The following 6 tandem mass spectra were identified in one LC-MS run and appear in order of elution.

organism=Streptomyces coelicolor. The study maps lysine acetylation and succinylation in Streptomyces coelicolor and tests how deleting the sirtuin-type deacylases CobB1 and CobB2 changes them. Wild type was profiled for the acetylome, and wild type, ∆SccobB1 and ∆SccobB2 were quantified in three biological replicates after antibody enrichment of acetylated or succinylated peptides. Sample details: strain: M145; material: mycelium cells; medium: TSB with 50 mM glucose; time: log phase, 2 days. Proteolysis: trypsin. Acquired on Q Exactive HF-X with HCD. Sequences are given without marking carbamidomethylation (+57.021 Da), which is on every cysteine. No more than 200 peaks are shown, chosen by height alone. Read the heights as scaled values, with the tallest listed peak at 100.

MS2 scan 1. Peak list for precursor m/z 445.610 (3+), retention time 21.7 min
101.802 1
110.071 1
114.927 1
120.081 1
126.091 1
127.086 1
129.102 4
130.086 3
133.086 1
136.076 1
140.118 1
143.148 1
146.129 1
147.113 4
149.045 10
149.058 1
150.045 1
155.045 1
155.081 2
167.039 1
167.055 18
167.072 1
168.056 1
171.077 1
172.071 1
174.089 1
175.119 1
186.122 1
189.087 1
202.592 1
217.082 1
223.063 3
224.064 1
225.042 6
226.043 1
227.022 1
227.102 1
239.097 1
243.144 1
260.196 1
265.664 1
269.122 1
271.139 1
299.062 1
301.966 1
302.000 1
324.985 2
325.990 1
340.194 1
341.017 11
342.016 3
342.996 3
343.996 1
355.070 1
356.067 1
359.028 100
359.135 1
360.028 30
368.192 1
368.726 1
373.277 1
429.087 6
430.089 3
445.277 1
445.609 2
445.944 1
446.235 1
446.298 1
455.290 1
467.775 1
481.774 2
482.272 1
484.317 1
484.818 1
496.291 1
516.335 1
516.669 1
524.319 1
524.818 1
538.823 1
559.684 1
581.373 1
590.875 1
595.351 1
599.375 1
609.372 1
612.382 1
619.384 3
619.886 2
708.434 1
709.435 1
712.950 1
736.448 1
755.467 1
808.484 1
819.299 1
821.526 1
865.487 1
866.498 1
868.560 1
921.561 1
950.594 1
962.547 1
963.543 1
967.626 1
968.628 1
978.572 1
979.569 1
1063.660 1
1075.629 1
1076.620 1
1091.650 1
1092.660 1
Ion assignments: 147.11 [y1], 260.20 [y2], 373.28 [y3], 599.38 [y5], 755.47 [y6], 868.56 [y7], 967.63 [y8], 484.32 [y8(2+)], 590.88 [y10(2+)], 619.38 [y11(2+)], 155.08 [b2], 269.12 [b3], 368.19 [b4], 736.45 [b7], 368.73 [b7(2+)], 962.55 [b9], 481.77 [b9(2+)], 1075.63 [b10], 129.10 [y1-H2O], 130.09 [y1-NH3], 950.59 [y8-NH3], 127.09 [a2], 340.19 [a4], 445.61 [prec(3+)], 445.94 [prec(3+) isotope], 482.27 [b9(2+) isotope], 484.82 [y8(2+) isotope], 619.89 [y11(2+) isotope], 963.54 [b9 isotope], 968.63 [y8 isotope]
Match: PGNVVLRPELLK
Assignment confidence: 90%
Other candidates: none found
Chemical formula: C61H107N17O16; Neutral mass: 1333.808 Da; Order not shown by the fragments: P8-E9

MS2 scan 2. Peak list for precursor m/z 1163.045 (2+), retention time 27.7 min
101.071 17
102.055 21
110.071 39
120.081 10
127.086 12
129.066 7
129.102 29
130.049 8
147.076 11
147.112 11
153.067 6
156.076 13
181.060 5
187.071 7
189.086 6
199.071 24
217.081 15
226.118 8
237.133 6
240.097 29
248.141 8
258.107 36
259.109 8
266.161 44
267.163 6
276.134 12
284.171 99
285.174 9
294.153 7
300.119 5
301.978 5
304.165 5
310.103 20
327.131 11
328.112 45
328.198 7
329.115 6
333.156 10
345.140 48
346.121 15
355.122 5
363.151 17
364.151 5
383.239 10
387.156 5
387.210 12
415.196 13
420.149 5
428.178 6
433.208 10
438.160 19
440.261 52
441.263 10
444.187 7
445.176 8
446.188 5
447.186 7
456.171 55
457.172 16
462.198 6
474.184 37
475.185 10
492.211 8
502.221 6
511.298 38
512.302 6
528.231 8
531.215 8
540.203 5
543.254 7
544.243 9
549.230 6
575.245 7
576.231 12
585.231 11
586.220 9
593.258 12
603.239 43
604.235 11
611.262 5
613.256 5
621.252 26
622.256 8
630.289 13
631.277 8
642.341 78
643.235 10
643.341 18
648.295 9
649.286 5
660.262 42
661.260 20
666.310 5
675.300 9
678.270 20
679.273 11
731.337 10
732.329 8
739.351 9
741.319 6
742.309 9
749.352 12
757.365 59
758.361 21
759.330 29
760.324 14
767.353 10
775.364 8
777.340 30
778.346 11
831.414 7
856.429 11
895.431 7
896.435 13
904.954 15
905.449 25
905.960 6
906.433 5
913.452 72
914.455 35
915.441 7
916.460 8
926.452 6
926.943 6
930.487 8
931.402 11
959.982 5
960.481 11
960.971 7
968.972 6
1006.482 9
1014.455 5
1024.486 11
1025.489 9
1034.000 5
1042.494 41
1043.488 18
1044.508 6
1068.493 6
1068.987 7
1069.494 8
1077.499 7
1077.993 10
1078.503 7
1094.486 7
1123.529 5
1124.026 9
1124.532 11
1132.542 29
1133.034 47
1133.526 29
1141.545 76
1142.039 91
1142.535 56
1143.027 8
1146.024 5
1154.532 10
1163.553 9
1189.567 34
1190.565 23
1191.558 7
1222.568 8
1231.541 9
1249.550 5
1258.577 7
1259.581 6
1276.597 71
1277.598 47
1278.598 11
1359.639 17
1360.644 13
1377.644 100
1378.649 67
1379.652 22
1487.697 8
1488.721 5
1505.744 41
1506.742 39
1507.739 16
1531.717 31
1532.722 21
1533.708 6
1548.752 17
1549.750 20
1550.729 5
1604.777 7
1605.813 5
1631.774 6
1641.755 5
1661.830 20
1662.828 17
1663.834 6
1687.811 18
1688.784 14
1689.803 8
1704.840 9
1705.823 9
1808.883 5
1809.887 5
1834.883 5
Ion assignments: 147.11 [y1], 284.17 [y2], 383.24 [y3], 440.26 [y4], 511.30 [y5], 642.34 [y6], 757.37 [y7], 856.43 [y8], 913.45 [y9], 1042.49 [y10], 1189.57 [y11], 1276.60 [y12], 1377.64 [y13], 217.08 [b2], 346.12 [b3], 474.18 [b4], 621.25 [b5], 678.27 [b6], 777.34 [b7], 129.10 [y1-H2O], 266.16 [y2-H2O], 739.35 [y7-H2O], 896.44 [y9-NH3], 1024.49 [y10-H2O], 1258.58 [y12-H2O], 630.29 [y12-NH3(2+)], 1359.64 [y13-H2O], 199.07 [b2-H2O], 328.11 [b3-H2O], 456.17 [b4-H2O], 603.24 [b5-H2O], 660.26 [b6-H2O], 759.33 [b7-H2O], 775.36 [b14-H2O(2+)], 102.06 [a1], 189.09 [a2], 446.19 [a4], 593.26 [a5], 129.07 [int. AG], 187.07 [int. EG], 237.13 [int. VH], 240.10 [int. EQ-H2O], 258.11 [int. EQ], 276.13 [int. QF], 294.15 [int. GVH], 304.17 [int. FGV], 327.13 [int. SEQ-H2O], 333.16 [int. QFG], 345.14 [int. SEQ], 364.15 [int. SFE], 433.21 [int. FEGV], 462.20 [int. EQFG], 492.21 [int. SEQF], 101.07 [Q immonium], 110.07 [H immonium], 120.08 [F immonium], 259.11 [int. EQ isotope], 267.16 [y2-H2O isotope], 285.17 [y2 isotope], 329.12 [b3-H2O isotope], 441.26 [y4 isotope], 457.17 [b4-H2O isotope], 475.19 [b4 isotope], 512.30 [y5 isotope], 622.26 [b5 isotope], 643.34 [y6 isotope], 661.26 [b6-H2O isotope], 679.27 [b6 isotope], 778.35 [b7 isotope], 914.46 [y9 isotope], 1025.49 [y10-H2O isotope], 1190.57 [y11 isotope], 1259.58 [y12-H2O isotope], 1277.60 [y12 isotope], 1278.60 [y12 2nd isotope], 1360.64 [y13-H2O isotope], 1378.65 [y13 isotope], 1379.65 [y13 2nd isotope]
Match: ESEQFGVK[+42.0106]TSFEGVDMAGVHK via the M+1 peak
Assignment confidence: 99%
Other candidates: none found
Chemical formula: C101H154N26O35S; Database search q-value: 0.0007; Neutral mass: 2324.075 Da (M+1 peak); Order not shown by the fragments: E1-S2

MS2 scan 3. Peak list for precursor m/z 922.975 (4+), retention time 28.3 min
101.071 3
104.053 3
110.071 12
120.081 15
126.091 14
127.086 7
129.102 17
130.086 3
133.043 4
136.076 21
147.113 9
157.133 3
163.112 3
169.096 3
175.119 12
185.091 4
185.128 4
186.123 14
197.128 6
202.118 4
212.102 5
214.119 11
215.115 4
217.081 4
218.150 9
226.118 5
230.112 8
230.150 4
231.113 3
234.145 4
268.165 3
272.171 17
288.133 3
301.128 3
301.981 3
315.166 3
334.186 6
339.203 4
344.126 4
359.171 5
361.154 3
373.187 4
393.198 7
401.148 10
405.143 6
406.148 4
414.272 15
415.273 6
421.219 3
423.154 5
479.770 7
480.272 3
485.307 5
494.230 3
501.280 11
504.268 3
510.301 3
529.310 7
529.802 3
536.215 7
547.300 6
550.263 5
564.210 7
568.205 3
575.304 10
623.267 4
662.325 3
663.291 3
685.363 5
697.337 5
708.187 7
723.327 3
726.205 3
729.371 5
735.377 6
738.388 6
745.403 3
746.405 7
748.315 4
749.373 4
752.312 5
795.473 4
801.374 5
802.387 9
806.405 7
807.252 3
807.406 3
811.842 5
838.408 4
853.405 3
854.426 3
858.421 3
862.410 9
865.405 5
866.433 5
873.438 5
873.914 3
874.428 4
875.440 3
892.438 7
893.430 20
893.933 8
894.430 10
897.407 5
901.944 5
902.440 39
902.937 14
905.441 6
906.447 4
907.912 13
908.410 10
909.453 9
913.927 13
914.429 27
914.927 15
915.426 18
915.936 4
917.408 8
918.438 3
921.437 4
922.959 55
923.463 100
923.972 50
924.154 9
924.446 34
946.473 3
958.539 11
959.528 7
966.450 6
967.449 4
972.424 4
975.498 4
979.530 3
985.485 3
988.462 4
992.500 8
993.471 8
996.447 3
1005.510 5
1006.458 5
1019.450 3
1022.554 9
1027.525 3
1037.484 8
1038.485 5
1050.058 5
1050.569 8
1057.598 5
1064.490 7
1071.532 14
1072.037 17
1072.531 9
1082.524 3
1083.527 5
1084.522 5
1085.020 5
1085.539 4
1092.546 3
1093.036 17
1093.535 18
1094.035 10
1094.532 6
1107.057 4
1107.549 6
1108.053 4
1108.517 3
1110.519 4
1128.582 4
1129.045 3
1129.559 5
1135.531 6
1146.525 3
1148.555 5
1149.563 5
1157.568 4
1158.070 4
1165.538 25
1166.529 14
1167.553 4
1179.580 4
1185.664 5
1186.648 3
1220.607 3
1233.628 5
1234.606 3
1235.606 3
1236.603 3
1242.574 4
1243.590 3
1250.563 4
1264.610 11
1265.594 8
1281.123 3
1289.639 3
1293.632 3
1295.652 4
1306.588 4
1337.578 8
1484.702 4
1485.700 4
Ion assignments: 147.11 [y1], 218.15 [y2], 575.30 [y6], 749.37 [y8], 806.41 [y9], 893.43 [y10], 992.50 [y11], 1233.63 [y14], 1092.55 [y23(2+)], 214.12 [b2], 315.17 [b3], 795.47 [b8], 958.54 [b9], 479.77 [b9(2+)], 1057.60 [b10], 529.31 [b10(2+)], 1185.66 [b12], 979.53 [b19(2+)], 1157.57 [b36(3+)], 129.10 [y1-H2O], 130.09 [y1-NH3], 1083.53 [y23-H2O(2+)], 186.12 [a2], 212.10 [int. GTA-H2O], 230.11 [int. GTA], 101.07 [Q immonium], 104.05 [M immonium], 110.07 [H immonium], 120.08 [F immonium], 126.09 [K(ac)-NH3 immonium], 136.08 [Y immonium], 231.11 [int. GTA isotope], 480.27 [b9(2+) isotope], 807.41 [y9 isotope], 894.43 [y10 isotope]
Match: NVTKPVVGYVAGFTAPEGK[+42.0106]TMGHAGAIVSGSSGTAQAK via the M+1 peak
Assignment confidence: 90%
Other candidates: none found
Chemical formula: C161H259N45O52S; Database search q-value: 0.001; Neutral mass: 3687.871 Da (M+1 peak); Order not shown by the fragments: N1-V2, K4-G8, A11-G12, F13-A15, P16-K19, T20-A24, G25-I27, G33-Q36

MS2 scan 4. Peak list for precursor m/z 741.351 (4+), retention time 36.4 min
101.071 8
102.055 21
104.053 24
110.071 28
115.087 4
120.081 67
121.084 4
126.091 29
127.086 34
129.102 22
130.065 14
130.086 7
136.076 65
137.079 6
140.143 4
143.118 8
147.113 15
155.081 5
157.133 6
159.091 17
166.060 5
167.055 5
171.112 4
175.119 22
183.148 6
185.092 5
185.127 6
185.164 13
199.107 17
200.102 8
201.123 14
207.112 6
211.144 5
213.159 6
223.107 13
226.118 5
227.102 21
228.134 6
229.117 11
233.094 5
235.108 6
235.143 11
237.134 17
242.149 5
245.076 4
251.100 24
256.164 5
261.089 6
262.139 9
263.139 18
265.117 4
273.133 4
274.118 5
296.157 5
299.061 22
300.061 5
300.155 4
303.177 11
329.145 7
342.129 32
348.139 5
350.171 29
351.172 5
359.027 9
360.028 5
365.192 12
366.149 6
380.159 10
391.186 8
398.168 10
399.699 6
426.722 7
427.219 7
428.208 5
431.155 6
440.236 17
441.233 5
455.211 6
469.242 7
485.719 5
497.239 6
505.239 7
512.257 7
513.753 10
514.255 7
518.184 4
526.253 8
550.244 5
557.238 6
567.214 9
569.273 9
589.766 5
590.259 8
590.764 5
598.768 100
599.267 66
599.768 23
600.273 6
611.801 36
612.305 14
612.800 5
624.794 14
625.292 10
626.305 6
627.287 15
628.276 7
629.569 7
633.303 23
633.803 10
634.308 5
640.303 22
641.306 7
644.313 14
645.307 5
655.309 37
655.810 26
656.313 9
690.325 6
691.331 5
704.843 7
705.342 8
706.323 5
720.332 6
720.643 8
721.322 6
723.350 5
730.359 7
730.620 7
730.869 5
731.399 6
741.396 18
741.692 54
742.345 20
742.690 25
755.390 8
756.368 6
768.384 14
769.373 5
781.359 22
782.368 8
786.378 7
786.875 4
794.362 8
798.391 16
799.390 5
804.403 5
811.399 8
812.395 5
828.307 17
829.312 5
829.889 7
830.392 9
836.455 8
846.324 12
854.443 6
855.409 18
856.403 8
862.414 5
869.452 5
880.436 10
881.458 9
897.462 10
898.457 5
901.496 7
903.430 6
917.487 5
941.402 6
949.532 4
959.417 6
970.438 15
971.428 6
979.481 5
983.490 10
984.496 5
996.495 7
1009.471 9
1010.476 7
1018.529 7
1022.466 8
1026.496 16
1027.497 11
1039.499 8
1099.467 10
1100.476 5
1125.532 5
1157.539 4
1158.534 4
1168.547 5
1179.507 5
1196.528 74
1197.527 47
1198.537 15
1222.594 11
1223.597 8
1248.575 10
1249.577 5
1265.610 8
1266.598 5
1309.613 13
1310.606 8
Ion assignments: 175.12 [y1], 303.18 [y2], 440.24 [y3], 569.27 [y4], 855.41 [y7], 428.21 [y7(2+)], 970.44 [y8], 485.72 [y8(2+)], 1099.47 [y9], 550.24 [y9(2+)], 1196.53 [y10], 598.77 [y10(2+)], 1309.61 [y11], 655.31 [y11(2+)], 704.84 [y12(2+)], 786.38 [y13(2+)], 829.89 [y14(2+)], 903.43 [y15(2+)], 1168.55 [y19(2+)], 237.13 [b2], 365.19 [b3], 512.26 [b4], 627.29 [b5], 798.39 [b6], 399.70 [b6(2+)], 897.46 [b7], 1026.50 [b8], 513.75 [b8(2+)], 1157.54 [b9], 1179.51 [y10-NH3], 589.77 [y10-H2O(2+)], 590.26 [y10-NH3(2+)], 781.36 [b6-NH3], 391.19 [b6-NH3(2+)], 880.44 [b7-NH3], 1009.47 [b8-NH3], 505.24 [b8-NH3(2+)], 183.15 [int. LP-CO], 185.16 [int. VL-CO], 199.11 [int. PE-CO], 200.10 [int. QA], 201.12 [int. VE-CO], 207.11 [int. FS-CO], 211.14 [int. LP], 213.16 [int. VL], 227.10 [int. PE], 229.12 [int. VE], 233.09 [int. EM-CO], 235.11 [int. FS], 235.14 [int. YV-CO], 245.08 [int. ED], 261.09 [int. EM], 263.14 [int. YV], 329.15 [int. QAE], 342.13 [int. PED], 348.14 [int. MFS-H2O], 350.17 [int. SYV], 366.15 [int. MFS], 380.16 [int. FSY-H2O], 398.17 [int. FSY], 455.21 [int. LPED], 497.24 [int. FSYV], 101.07 [Q immonium], 102.06 [E immonium], 104.05 [M immonium], 110.07 [H immonium], 120.08 [F immonium], 136.08 [Y immonium], 121.08 [F immonium isotope], 137.08 [Y immonium isotope], 351.17 [int. SYV isotope], 514.26 [b8(2+) isotope], 590.76 [y10-NH3(2+) isotope], 599.27 [y10(2+) isotope], 599.77 [y10(2+) 2nd isotope], 600.27 [y10(2+) 3rd isotope], 655.81 [y11(2+) isotope], 656.31 [y11(2+) 2nd isotope], 705.34 [y12(2+) isotope], 782.37 [b6-NH3 isotope], 786.88 [y13(2+) isotope], 799.39 [b6 isotope], 830.39 [y14(2+) isotope], 898.46 [b7 isotope], 1010.48 [b8-NH3 isotope], 1027.50 [b8 isotope], 1100.48 [y9 isotope], 1158.53 [b9 isotope], 1197.53 [y10 isotope], 1198.54 [y10 2nd isotope], 1310.61 [y11 isotope]
Match: VHQFDK[+43.0058]VEMFSYVLPEDSQAEHQR
Assignment confidence: 90%
Other candidates: none found
Chemical formula: C130H192N36O42S; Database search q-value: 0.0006; Neutral mass: 2961.375 Da; Order not shown by the fragments: V1-H2, S18-A20

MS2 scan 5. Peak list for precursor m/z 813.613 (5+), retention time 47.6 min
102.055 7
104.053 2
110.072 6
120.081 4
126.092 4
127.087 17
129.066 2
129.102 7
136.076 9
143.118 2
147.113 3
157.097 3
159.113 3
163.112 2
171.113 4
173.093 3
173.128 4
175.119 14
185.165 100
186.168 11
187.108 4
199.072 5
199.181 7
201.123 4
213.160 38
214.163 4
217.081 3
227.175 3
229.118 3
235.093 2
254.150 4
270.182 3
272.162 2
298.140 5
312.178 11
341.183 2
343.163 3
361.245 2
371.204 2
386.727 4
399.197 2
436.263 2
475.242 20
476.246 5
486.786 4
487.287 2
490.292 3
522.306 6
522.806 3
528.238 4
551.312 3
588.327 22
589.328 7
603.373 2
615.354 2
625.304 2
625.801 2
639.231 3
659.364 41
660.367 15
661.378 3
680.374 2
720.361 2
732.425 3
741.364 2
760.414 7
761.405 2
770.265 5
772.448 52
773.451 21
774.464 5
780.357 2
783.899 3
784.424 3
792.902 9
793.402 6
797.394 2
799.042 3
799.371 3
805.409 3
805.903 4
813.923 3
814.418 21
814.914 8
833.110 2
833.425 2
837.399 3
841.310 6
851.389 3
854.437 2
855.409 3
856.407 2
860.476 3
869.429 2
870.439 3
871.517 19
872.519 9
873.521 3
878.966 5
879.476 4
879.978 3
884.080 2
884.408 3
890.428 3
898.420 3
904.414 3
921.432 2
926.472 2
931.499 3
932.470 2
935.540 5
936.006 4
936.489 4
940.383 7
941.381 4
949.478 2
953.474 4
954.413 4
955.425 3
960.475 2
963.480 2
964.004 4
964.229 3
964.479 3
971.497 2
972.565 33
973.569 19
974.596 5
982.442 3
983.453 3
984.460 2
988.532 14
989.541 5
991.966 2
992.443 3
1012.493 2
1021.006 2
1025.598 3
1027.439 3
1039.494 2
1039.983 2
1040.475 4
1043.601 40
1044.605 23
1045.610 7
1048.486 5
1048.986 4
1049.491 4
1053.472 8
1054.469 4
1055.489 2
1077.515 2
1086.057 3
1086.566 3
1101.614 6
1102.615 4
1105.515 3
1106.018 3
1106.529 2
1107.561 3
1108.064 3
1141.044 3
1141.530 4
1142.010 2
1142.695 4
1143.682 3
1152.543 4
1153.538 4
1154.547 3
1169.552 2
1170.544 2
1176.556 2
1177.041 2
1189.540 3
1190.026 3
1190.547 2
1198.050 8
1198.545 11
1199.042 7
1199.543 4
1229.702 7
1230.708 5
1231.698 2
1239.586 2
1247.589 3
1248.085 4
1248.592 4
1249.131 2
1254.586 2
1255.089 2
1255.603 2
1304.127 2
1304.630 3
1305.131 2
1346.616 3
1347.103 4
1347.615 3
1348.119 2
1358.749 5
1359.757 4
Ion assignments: 175.12 [y1], 312.18 [y2], 475.24 [y3], 588.33 [y4], 659.36 [y5], 772.45 [y6], 386.73 [y6(2+)], 871.52 [y7], 436.26 [y7(2+)], 972.57 [y8], 486.79 [y8(2+)], 1043.60 [y9], 522.31 [y9(2+)], 1229.70 [y11], 615.35 [y11(2+)], 1358.75 [y12], 878.97 [y18(2+)], 213.16 [b2], 270.18 [b3], 851.39 [b8], 1053.47 [b10], 1152.54 [b11], 1025.60 [y9-H2O], 185.17 [a2], 129.07 [int. GA], 129.10 [int. GV-CO], 157.10 [int. GV], 159.11 [int. VS-CO], 171.11 [int. LG], 173.09 [int. AT], 173.13 [int. TV-CO], 187.11 [int. VS], 199.07 [int. ES-H2O], 199.18 [int. LL-CO], 201.12 [int. TV], 217.08 [int. ES], 227.18 [int. LL], 229.12 [int. VE], 254.15 [int. TK[+42.0106]-H2O], 272.16 [int. TK[+42.0106]], 343.16 [int. GGVE], 102.06 [E immonium], 104.05 [M immonium], 110.07 [H immonium], 126.09 [K(ac)-NH3 immonium], 136.08 [Y immonium], 143.12 [K(ac) immonium], 186.17 [a2 isotope], 214.16 [b2 isotope], 476.25 [y3 isotope], 487.29 [y8(2+) isotope], 522.81 [y9(2+) isotope], 589.33 [y4 isotope], 660.37 [y5 isotope], 773.45 [y6 isotope], 872.52 [y7 isotope], 873.52 [y7 2nd isotope], 973.57 [y8 isotope], 1044.61 [y9 isotope], 1045.61 [y9 2nd isotope], 1054.47 [b10 isotope], 1153.54 [b11 isotope], 1154.55 [b11 2nd isotope], 1230.71 [y11 isotope], 1359.76 [y12 isotope]
Match: VLGDDVDHMAVSGTK[+42.0106]SMTGHLLGGAGGVESVATVLALYHR via the M+1 peak
Assignment confidence: 90%
Other candidates: none found
Chemical formula: C175H284N50O57S2; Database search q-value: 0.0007; Neutral mass: 4063.029 Da (M+1 peak); Order not shown by the fragments: V1-L2, D4-H8, M9-A10, S12-L22, G23-V28, S30-V31

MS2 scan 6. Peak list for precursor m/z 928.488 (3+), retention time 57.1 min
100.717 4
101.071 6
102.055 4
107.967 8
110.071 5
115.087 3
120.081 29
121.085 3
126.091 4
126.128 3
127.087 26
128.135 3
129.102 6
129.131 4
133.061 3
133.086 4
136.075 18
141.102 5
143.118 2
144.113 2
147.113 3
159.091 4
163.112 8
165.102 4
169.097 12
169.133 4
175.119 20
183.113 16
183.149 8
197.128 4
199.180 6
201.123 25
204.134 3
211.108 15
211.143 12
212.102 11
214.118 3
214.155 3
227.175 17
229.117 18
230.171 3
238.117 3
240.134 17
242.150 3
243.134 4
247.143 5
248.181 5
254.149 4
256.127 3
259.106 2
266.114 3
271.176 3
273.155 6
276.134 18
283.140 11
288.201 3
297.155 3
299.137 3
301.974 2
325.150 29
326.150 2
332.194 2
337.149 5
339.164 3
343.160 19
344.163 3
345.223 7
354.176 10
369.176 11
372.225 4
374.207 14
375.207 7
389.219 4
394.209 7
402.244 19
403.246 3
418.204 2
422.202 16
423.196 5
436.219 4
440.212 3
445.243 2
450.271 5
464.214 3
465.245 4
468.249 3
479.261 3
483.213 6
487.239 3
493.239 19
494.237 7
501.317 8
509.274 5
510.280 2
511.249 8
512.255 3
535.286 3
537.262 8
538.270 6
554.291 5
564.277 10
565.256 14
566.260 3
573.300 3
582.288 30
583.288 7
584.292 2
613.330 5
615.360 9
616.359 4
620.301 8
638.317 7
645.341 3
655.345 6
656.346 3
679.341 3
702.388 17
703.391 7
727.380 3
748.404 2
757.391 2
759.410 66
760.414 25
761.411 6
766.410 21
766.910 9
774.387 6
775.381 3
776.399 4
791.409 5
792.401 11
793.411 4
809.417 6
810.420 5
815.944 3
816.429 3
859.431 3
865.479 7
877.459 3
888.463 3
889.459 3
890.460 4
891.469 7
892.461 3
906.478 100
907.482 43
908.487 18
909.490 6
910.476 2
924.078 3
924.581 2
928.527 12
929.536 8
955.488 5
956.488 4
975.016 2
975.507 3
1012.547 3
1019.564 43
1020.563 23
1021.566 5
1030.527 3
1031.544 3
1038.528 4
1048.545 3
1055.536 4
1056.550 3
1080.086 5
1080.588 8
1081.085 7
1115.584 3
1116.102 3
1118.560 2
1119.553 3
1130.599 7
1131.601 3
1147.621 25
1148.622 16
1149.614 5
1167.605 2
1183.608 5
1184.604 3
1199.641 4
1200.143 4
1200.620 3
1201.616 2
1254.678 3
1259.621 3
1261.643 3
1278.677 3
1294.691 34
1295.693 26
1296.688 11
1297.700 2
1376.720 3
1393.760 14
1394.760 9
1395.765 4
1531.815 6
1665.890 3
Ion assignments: 175.12 [y1], 288.20 [y2], 345.22 [y3], 402.24 [y4], 501.32 [y5], 615.36 [y6], 702.39 [y7], 759.41 [y8], 906.48 [y9], 1019.56 [y10], 1147.62 [y11], 1294.69 [y12], 1393.76 [y13], 229.12 [b2], 343.16 [b3], 440.21 [b4], 511.25 [b5], 582.29 [b6], 679.34 [b7], 955.49 [b9], 1118.56 [b10], 271.18 [y2-NH3], 888.46 [y9-H2O], 1130.60 [y11-NH3], 1376.72 [y13-NH3], 211.11 [b2-H2O], 325.15 [b3-H2O], 422.20 [b4-H2O], 493.24 [b5-H2O], 564.28 [b6-H2O], 565.26 [b6-NH3], 809.42 [b14-H2O(2+)], 102.06 [a1], 201.12 [a2], 554.29 [a6], 141.10 [int. PA-CO], 169.10 [int. PA], 183.15 [int. PI-CO], 211.14 [int. PI], 212.10 [int. NP], 214.12 [int. VN], 214.16 [int. QI-CO], 240.13 [int. PAA], 242.15 [int. QI], 247.14 [int. VF], 276.13 [int. FQ], 283.14 [int. NPA], 354.18 [int. NPAA], 374.21 [int. PIY], 389.22 [int. FQI], 445.24 [int. APIY], 450.27 [int. PAAPI], 613.33 [int. PAAPIY], 638.32 [int. PIYYT], 101.07 [Q immonium], 120.08 [F immonium], 126.09 [K(ac)-NH3 immonium], 136.08 [Y immonium], 143.12 [K(ac) immonium], 121.09 [F immonium isotope], 326.15 [b3-H2O isotope], 344.16 [b3 isotope], 375.21 [int. PIY isotope], 403.25 [y4 isotope], 512.26 [b5 isotope], 566.26 [b6-NH3 isotope], 583.29 [b6 isotope], 584.29 [b6 2nd isotope], 616.36 [y6 isotope], 703.39 [y7 isotope], 760.41 [y8 isotope], 761.41 [y8 2nd isotope], 889.46 [y9-H2O isotope], 907.48 [y9 isotope], 908.49 [y9 2nd isotope], 909.49 [y9 3rd isotope], 956.49 [b9 isotope], 1020.56 [y10 isotope], 1021.57 [y10 2nd isotope], 1131.60 [y11-NH3 isotope], 1148.62 [y11 isotope], 1295.69 [y12 isotope], 1296.69 [y12 2nd isotope], 1297.70 [y12 3rd isotope], 1394.76 [y13 isotope], 1395.77 [y13 2nd isotope]
Match: EVNPAAPIYYTK[+42.0106]VFQIFGSNVGGIR via the M+1 peak
Assignment confidence: 99%
Other candidates: none found
Chemical formula: C130H196N32O36; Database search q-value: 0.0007; Neutral mass: 2782.442 Da (M+1 peak); Order not shown by the fragments: E1-V2, I8-Y9, T11-K12